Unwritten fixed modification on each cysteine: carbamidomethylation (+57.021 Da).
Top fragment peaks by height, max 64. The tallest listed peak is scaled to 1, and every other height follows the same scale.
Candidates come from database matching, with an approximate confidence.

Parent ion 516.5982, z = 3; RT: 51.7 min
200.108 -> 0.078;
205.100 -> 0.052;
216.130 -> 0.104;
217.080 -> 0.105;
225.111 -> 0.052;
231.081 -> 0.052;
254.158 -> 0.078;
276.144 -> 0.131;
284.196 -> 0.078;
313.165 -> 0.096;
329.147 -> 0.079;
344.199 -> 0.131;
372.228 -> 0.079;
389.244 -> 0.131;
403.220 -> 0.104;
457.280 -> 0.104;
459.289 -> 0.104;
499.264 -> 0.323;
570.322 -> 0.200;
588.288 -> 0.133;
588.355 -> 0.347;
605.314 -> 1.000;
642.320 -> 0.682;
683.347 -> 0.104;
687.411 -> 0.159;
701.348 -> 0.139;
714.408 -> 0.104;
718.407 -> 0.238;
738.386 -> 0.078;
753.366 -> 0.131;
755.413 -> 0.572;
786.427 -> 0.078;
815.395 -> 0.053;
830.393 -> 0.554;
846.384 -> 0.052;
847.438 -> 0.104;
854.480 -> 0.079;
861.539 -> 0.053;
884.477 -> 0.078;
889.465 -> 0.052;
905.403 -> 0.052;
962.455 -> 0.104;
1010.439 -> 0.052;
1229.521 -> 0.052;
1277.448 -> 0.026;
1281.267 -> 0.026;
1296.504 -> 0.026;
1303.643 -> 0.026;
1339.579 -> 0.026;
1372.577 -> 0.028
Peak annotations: 389.24 (y3 +LEK), 605.31 (y5 +SE), 718.41 (y6 +I), 847.44 (y7 +E), 962.46 (y8 +D), 216.13 (b2 +SK), 344.20 (b3 +Q), 457.28 (b4 +L), 701.35 (b6 +ED), 830.39 (b7 +E), 588.29 (y5-NH3), 683.35 (b6-H2O)
ID: SKQLEDEISELEK
P(correct): 0.99
Modifications: none | Chemical formula: C65H110N16O27 | Theoretical neutral mass: 1546.7726 Da | Mass error: +0.1 ppm | Bonds covered: 8 of 12 | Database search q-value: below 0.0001 | Precursor neutral mass: 1546.773 Da

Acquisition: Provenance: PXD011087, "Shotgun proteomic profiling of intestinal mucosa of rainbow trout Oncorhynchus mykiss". The origin of the sample is Oncorhynchus mykiss. Sample details: material: posterior intestinal mucosa; treatment: Yersinia ruckeri biotype 1 (CSF007-82) bath exposure; time: 3 days post exposure; extract: FASP tryptic digest. Protease used: trypsin. Spectra from TripleTOF 5600.